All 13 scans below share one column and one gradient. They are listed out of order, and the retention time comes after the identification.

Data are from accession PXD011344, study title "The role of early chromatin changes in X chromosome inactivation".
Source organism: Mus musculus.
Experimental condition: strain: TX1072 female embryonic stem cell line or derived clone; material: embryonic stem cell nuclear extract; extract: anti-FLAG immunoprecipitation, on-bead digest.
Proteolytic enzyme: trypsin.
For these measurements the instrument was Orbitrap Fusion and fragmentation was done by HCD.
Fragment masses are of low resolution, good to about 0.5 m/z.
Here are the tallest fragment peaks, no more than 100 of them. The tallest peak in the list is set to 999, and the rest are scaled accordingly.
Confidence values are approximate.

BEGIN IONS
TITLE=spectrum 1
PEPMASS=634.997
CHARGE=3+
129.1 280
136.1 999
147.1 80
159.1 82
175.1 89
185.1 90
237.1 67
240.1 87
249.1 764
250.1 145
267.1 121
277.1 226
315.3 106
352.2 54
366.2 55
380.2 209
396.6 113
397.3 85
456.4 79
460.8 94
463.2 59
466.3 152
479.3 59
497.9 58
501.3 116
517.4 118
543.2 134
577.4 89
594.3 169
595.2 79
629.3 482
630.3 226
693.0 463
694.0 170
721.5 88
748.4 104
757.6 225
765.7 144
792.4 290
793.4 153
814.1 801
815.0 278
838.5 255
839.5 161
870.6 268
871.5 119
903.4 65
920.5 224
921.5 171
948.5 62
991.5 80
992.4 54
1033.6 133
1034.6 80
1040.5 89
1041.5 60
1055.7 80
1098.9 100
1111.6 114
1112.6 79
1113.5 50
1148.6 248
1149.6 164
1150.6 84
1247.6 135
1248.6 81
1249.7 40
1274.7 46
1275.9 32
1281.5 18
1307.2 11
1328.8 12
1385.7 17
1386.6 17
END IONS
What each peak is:
129.1  y1-H2O
136.1  immonium Y
147.1  y1
249.1  a2
277.1  b2
315.3  y4++
396.6  y5++
460.8  y7++
466.3  y3
501.3  b4-H2O
517.4  y8++
543.2  y13+++
629.3  y4
630.3  y4 isotope
693.0  y11++
748.4  y12-H2O++
757.6  y12++
792.4  y5
793.4  y5 isotope
814.1  y13++
903.4  y7-NH3
920.5  y7
1033.6  y8
1034.6  y8 isotope
1040.5  b9
1041.5  b9 isotope
1111.6  b10
1112.6  b10 isotope
1148.6  y9
1149.6  y9 isotope
1247.6  y10
1248.6  y10 isotope
1274.7  b11
1275.9  b11 isotope
Suggested sequence: YIIEHVDLGAYYYRK (confidence 0.99)
tR = 49.6 min

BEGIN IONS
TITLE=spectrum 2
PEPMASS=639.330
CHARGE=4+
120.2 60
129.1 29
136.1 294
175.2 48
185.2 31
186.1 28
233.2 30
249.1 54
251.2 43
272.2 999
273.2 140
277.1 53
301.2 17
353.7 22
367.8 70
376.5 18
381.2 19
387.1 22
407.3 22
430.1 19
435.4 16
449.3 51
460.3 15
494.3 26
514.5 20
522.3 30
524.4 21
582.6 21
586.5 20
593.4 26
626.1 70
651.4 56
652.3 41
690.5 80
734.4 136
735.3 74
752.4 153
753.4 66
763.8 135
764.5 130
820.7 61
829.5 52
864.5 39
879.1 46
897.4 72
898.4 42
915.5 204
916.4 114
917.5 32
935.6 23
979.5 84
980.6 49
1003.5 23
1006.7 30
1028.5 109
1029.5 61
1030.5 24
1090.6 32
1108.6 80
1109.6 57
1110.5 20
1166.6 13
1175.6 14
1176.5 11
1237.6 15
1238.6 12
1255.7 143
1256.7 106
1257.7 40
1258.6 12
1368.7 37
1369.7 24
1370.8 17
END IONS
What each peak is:
120.2  immonium F
136.1  immonium Y
175.2  y1
233.2  b2-H2O
251.2  b2
272.2  y2
387.1  y3
407.3  b4
494.3  a5
522.3  b5
626.1  y11++
651.4  b6
690.5  y12++
734.4  b7-H2O
735.3  b7-H2O isotope
752.4  b7
753.4  b7 isotope
763.8  y13++
820.7  y14++
864.5  y7
897.4  b8-H2O
898.4  b8-H2O isotope
915.5  b8
916.4  b8 isotope
1028.5  b9
1029.5  b9 isotope
Suggested sequence: HIGVDETYLFESEGLVLHKDPR (confidence 0.99)
tR = 60.6 min

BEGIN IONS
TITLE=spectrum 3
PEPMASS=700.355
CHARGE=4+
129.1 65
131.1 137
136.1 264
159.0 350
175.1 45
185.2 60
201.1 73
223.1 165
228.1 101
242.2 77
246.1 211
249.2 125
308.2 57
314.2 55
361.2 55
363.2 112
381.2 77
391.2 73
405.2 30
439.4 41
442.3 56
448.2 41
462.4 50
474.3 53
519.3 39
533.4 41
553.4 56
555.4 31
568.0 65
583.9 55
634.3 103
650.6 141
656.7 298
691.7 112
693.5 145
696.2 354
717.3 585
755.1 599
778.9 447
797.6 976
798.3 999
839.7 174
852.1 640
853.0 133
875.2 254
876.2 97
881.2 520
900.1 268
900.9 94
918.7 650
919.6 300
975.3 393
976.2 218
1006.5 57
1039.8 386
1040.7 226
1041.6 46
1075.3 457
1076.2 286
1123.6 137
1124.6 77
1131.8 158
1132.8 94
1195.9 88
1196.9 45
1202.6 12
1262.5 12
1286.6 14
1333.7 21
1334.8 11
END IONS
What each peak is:
131.1  a2
136.1  immonium Y
159.0  b2
175.1  y1
228.1  b3-H2O
246.1  b3
381.2  a4
391.2  b4-H2O
405.2  y3
439.4  y8++
448.2  b5-H2O
462.4  y4
519.3  b6-H2O
533.4  y5
568.0  y10++
583.9  y16+++
634.3  y6
650.6  y18+++ or b7
693.5  y19+++
696.2  parent-H2O++++
717.3  y20+++
755.1  y21+++
778.9  y22+++
797.6  y23+++
839.7  y15++
852.1  y24+++
875.2  y16++
881.2  y25+++
900.1  y26+++
918.7  y17++
975.3  y18++
1006.5  y9
1039.8  y19++
1075.3  y20++
1131.8  y21++
1195.9  y23++
1262.5  y11
1333.7  y12
1334.8  y12 isotope
Suggested sequence: TGSYGALAEISASKEAQKEKDTAGVMR (confidence 0.99)
tR = 30.7 min

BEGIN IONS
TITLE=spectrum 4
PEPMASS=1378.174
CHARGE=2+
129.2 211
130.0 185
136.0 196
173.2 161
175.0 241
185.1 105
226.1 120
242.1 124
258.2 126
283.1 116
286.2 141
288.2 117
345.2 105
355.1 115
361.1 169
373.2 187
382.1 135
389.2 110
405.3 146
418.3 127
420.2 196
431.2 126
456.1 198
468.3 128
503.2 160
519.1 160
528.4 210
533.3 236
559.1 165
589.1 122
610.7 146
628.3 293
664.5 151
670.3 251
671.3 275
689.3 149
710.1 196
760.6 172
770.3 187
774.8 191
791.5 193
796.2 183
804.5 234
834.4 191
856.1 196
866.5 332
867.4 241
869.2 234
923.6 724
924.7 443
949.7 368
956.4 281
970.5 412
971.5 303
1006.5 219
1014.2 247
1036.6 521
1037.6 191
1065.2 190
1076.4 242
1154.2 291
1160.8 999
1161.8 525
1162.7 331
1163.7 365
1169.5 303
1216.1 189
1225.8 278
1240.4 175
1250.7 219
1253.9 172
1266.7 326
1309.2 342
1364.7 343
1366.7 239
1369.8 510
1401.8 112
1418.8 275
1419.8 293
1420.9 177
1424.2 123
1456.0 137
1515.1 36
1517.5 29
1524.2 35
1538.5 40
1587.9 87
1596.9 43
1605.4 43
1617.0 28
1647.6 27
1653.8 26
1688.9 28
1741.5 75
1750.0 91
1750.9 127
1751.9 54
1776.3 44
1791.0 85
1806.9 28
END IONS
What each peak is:
129.2  b2
420.2  y4
519.1  b6
533.3  y5
670.3  y6
671.3  b8-H2O
689.3  b8
710.1  y14++
804.5  b9
866.5  y8
923.6  y9
924.7  y9 isotope
1006.5  b11
1036.6  y10
1037.6  y10 isotope
1250.7  y12
1401.8  y14-NH3
1418.8  y14
1419.8  y14 isotope
1750.0  y17
Suggested sequence: GASTDSGIDTTPCMPATILGPVHLTGSR (confidence 0.99)
tR = 78.6 min

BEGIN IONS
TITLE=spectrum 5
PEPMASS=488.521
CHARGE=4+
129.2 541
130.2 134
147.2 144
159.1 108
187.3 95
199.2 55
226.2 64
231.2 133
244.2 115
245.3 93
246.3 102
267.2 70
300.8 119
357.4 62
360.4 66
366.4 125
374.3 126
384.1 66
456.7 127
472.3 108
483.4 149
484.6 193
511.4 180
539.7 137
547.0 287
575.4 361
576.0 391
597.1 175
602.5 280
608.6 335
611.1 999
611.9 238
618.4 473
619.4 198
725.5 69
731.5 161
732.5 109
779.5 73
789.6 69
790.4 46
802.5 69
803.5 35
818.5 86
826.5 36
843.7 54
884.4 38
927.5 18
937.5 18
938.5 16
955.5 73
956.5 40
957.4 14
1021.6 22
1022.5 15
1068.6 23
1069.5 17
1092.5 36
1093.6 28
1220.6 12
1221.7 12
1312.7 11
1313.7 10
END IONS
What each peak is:
129.2  y1-H2O
147.2  y1
246.3  y2
360.4  b9+++
366.4  y6++
374.3  y3
384.1  b10+++
472.3  y4-NH3
483.4  b8++
539.7  b9++
575.4  b10++
608.6  y16+++
611.1  b11++
618.4  y5
619.4  y5 isotope
731.5  y6
789.6  b14++
802.5  y7
803.5  y7 isotope
843.7  y15++
1220.6  b11
1221.7  b11 isotope
Suggested sequence: KHEGLERDLAALEDKVK (confidence 0.99)
tR = 28.9 min

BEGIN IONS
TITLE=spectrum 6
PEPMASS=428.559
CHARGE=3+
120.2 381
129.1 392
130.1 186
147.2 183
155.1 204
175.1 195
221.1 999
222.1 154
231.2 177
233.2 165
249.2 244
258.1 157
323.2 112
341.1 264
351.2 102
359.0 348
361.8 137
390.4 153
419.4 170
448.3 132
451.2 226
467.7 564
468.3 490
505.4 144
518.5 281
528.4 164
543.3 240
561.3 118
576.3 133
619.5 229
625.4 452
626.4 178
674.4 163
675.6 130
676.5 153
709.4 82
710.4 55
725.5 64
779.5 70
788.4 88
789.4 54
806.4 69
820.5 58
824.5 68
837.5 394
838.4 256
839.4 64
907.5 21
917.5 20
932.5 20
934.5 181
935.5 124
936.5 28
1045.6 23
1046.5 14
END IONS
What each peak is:
120.2  immonium F
129.1  y1-H2O
147.2  y1
221.1  a2
231.2  b2-H2O
249.2  b2
258.1  y2-H2O
419.4  y6++
448.3  b7++
467.7  y7++
518.5  y8++
528.4  y4-NH3
674.4  y5
820.5  y6-NH3
837.5  y6
838.4  y6 isotope
934.5  y7
935.5  y7 isotope
Suggested sequence: TFTPYERLEK (confidence 0.99)
tR = 21.9 min

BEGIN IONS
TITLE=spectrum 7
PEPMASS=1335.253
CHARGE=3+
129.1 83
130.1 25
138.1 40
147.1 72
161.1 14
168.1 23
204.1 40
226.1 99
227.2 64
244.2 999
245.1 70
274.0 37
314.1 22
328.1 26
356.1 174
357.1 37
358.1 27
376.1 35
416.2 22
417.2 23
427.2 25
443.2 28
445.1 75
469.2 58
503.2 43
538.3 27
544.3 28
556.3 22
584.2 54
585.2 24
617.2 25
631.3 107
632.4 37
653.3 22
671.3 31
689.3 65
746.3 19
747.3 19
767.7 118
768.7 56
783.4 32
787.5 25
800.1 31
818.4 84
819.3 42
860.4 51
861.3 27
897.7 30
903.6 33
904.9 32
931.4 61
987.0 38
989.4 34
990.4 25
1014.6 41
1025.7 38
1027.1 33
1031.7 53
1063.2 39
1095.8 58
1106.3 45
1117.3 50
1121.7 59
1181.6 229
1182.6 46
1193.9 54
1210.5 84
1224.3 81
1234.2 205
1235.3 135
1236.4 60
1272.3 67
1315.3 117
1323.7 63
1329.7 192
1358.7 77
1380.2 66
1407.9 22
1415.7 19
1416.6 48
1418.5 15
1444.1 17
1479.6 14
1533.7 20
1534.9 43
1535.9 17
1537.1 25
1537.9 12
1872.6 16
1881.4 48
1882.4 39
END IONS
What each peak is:
129.1  y1-H2O
147.1  y1
226.1  y2-H2O
244.2  y2
376.1  b3
416.2  y4
445.1  b4-H2O
503.2  y5
556.3  y6-H2O
631.3  y7
632.4  y7 isotope
671.3  b6-H2O
689.3  b6
746.3  y8
767.7  y22-H2O+++ or y22-NH3+++
818.4  b7
819.3  b7 isotope
860.4  y10
861.3  y10 isotope
931.4  b8
989.4  y11
990.4  y11 isotope
1027.1  b18-H2O++
1031.7  y20++
1181.6  y33+++
1224.3  y23++
1315.3  b23++
1323.7  y25++
1329.7  parent-H2O+++
1358.7  b12
Suggested sequence: (-17.03)-QYTSPEEIDAQLQAEKQKANEEDEQEEGGDGASGDPK (confidence 0.99)
tR = 55.6 min

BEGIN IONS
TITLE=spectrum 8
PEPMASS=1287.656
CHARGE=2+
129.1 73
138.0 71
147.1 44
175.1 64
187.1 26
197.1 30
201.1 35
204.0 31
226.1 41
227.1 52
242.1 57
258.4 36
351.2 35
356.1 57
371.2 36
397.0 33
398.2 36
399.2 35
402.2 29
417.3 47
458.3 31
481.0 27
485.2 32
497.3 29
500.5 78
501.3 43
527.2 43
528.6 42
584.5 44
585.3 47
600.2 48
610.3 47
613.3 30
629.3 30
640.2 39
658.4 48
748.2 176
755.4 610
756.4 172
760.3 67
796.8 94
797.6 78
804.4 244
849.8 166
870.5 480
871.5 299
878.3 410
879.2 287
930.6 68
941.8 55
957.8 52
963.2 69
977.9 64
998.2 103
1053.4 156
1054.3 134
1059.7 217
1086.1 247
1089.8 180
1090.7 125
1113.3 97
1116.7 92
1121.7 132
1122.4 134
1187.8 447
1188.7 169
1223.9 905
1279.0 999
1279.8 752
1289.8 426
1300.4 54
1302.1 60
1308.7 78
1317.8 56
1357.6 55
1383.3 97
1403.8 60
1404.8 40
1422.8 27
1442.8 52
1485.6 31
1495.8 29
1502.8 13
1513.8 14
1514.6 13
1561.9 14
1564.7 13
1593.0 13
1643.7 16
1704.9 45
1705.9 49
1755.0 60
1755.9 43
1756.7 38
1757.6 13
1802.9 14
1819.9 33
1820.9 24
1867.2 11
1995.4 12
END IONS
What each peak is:
129.1  y1-H2O
147.1  y1
398.2  b3
527.2  b4
640.2  b5
658.4  y6-H2O
755.4  b6
756.4  b6 isotope
870.5  b7
871.5  b7 isotope
1089.8  y10
1090.7  y10 isotope
1279.0  parent-H2O++
1403.8  y13
1404.8  y13 isotope
1485.6  b13
1704.9  y16
1705.9  y16 isotope
1802.9  y17-NH3
1819.9  y17
1820.9  y17 isotope
Suggested sequence: LQRELDDATEANEGLSREVSTLK (confidence 0.99)
tR = 42.2 min

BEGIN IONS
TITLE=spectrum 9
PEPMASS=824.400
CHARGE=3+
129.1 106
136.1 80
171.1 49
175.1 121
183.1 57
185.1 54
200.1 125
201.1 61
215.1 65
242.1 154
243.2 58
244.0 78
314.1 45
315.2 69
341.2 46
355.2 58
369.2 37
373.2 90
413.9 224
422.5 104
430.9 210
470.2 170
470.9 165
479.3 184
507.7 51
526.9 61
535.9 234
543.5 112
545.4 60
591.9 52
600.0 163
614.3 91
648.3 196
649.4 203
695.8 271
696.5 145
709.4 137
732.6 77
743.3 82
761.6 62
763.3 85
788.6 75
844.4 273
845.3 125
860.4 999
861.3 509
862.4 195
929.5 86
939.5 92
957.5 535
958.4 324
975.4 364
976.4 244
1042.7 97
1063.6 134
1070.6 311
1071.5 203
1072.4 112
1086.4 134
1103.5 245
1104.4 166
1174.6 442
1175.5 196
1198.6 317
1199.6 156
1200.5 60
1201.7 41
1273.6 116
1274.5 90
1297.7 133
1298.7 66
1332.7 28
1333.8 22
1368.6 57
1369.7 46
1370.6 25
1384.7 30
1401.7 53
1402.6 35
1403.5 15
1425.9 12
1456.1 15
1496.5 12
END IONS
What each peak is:
136.1  b2++
175.1  y1
355.2  y3-H2O
369.2  b3-NH3
373.2  y3
430.9  y8++
470.2  y4-H2O or b8-H2O++
479.3  b8++
535.9  b9++
545.4  y5
600.0  b10++
614.3  b5
648.3  y6
649.4  b11++
743.3  b6
763.3  y7
844.4  b7
845.3  b7 isotope
860.4  y8
861.3  y8 isotope
929.5  y17++ or a8
939.5  b8-H2O
957.5  b8
958.4  b8 isotope
975.4  y9
976.4  y9 isotope
1070.6  b9
1071.5  b9 isotope
1086.4  y10-NH3
1103.5  y10
1104.4  y10 isotope
1174.6  y11
1175.5  y11 isotope
1198.6  b10
1199.6  b10 isotope
1273.6  y12
1274.5  y12 isotope
1297.7  b11
1298.7  b11 isotope
1368.6  b12
1369.7  b12 isotope
1401.7  y13
1402.6  y13 isotope
Suggested sequence: NRDVEETLLQVAQDPDCGDVVR (confidence 0.99)
tR = 74.3 min

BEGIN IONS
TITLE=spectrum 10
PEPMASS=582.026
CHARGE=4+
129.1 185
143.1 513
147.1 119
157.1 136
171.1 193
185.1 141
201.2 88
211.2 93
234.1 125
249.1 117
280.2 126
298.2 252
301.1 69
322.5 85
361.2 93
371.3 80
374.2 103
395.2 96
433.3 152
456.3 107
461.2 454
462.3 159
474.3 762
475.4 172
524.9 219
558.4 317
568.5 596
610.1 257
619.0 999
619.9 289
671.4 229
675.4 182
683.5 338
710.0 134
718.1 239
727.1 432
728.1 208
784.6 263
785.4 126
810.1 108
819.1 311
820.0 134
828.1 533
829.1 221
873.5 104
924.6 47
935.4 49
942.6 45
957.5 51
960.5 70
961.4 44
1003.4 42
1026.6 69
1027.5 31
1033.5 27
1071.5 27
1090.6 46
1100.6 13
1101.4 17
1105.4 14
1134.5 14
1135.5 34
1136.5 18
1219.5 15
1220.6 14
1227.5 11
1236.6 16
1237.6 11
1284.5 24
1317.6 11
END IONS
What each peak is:
129.1  y1-H2O
147.1  y1
157.1  a2
185.1  b2
234.1  y2
280.2  b3-H2O
298.2  b3
371.3  y3
433.3  a4
461.2  b4
462.3  b4 isotope
524.9  y9++
558.4  b5
568.5  y10++
619.0  y11++
671.4  b6
683.5  y12++
727.1  y13++
784.6  y14++
819.1  y15-H2O++
828.1  y15++
873.5  b8
942.6  b9-H2O
960.5  b9
961.4  b9 isotope
1135.5  y10
1136.5  y10 isotope
1236.6  y11
1237.6  y11 isotope
Suggested sequence: SPIYPLSDSETSACRYPSHSK (confidence 0.98)
tR = 29.3 min

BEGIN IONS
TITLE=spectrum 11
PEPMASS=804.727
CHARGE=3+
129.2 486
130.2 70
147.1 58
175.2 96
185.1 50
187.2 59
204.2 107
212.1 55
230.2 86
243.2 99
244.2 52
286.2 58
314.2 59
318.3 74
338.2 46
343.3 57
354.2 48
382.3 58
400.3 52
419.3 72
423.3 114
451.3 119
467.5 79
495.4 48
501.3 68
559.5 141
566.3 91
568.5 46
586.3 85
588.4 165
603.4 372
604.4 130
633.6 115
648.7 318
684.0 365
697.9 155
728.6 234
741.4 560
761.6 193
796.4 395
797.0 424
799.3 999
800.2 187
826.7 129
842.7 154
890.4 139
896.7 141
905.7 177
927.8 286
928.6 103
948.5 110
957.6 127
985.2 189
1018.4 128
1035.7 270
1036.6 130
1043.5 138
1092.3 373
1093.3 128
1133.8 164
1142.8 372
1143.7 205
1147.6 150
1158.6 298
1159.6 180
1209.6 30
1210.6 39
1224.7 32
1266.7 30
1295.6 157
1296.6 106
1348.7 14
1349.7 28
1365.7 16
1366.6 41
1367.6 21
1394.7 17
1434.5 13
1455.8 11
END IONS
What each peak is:
129.2  y1-H2O
147.1  y1
187.2  y2-NH3
204.2  y2
230.2  b2
318.3  y3
343.3  b3
419.3  y4
559.5  b5
586.3  y6-NH3
588.4  a6
603.4  y6
604.4  y6 isotope
633.6  b12++
697.9  b13++
728.6  y14++ or y21+++
761.6  y8
826.7  b15++
842.7  b8 or y16++
890.4  y9
896.7  b17-H2O++
905.7  b17++
927.8  y18++
957.6  b9
985.2  y19++
1018.4  y10
1035.7  y20++
1092.3  y21++
1133.8  b22++ or y22-H2O++
1142.8  y22++
1147.6  y11
1266.7  y12-H2O
1394.7  b13
1455.8  y14
Suggested sequence: KTLTDGLLDGNHEQESAPSTNGK (confidence 0.99)
tR = 25.3 min

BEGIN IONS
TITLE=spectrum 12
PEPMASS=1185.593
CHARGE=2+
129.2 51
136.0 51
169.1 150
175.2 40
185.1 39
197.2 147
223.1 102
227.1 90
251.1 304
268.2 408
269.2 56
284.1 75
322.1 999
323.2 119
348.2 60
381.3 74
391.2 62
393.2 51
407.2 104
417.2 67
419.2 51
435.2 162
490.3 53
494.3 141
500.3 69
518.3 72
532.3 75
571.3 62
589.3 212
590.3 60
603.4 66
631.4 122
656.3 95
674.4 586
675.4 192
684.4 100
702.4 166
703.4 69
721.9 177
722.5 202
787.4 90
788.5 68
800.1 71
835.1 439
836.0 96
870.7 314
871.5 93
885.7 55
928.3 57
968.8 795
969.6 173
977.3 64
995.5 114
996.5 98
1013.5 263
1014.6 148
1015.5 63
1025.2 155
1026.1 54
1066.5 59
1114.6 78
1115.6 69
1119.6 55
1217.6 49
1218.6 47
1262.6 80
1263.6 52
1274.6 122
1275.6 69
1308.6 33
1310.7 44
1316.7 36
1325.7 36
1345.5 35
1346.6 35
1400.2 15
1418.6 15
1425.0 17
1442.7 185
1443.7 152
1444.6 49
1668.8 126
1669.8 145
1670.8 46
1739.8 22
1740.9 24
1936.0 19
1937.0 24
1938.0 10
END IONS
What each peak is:
129.2  y1-H2O
136.0  immonium Y
223.1  a2
251.1  b2
322.1  b3
391.2  y3
407.2  a4
417.2  b4-H2O
435.2  b4
532.3  b5
603.4  a6
631.4  b6
656.3  y6-H2O
674.4  y6
675.4  y6 isotope
684.4  b7-H2O
702.4  b7
703.4  b7 isotope
721.9  y14++
787.4  y7
835.1  y16++
870.7  y17++
928.3  b9
968.8  y19++
995.5  y9-H2O
1013.5  y9
1014.6  y9 isotope
1025.2  y20++
1114.6  y10
1115.6  y10 isotope
1217.6  y11
1218.6  y11 isotope
1274.6  y12
1275.6  y12 isotope
1345.5  y13
1346.6  y13 isotope
1442.7  y14
1443.7  y14 isotope
1668.8  y16
1669.8  y16 isotope
1739.8  y17
1740.9  y17 isotope
1936.0  y19
1937.0  y19 isotope
Suggested sequence: SYALPVAPEPAGCTPELPGEMIK (confidence 0.99)
tR = 87.4 min

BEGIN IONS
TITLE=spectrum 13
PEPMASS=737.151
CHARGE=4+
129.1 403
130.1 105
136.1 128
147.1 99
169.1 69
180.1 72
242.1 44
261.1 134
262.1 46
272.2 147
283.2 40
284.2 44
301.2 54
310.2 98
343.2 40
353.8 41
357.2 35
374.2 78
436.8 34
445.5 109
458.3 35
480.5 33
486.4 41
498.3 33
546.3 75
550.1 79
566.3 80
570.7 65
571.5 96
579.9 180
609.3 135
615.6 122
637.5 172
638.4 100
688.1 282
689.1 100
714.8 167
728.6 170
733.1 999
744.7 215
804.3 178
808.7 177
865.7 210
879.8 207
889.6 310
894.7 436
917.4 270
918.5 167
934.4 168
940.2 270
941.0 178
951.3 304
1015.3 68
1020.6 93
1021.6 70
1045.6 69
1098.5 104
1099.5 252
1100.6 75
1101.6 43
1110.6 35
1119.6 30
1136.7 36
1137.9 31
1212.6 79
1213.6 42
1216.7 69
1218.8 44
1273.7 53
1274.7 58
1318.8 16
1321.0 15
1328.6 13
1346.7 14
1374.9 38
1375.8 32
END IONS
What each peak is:
129.1  y1-H2O
136.1  immonium Y
147.1  y1
169.1  b2-NH3
283.2  b3-H2O
284.2  b3-NH3
301.2  b3
310.2  y2
445.5  y7++
458.3  b5-NH3
546.3  b6
579.9  b11++
615.6  b12++
637.5  y11++
688.1  y12++
714.8  y19+++
744.7  y13++
804.3  b8
808.7  y14++ or b23+++
865.7  b17++
879.8  b25+++
889.6  y7
894.7  y16++
917.4  b9
918.5  b9 isotope
940.2  y26+++
951.3  y17++
1015.3  y18++
1020.6  y8
1021.6  y8 isotope
1045.6  b10
1119.6  y9
1216.7  y10
1273.7  y11
1374.9  y12
1375.8  y12 isotope
Suggested sequence: KGDSSAEELKLATQLTGPVMPIRNVYK (confidence 0.99)
tR = 61.7 min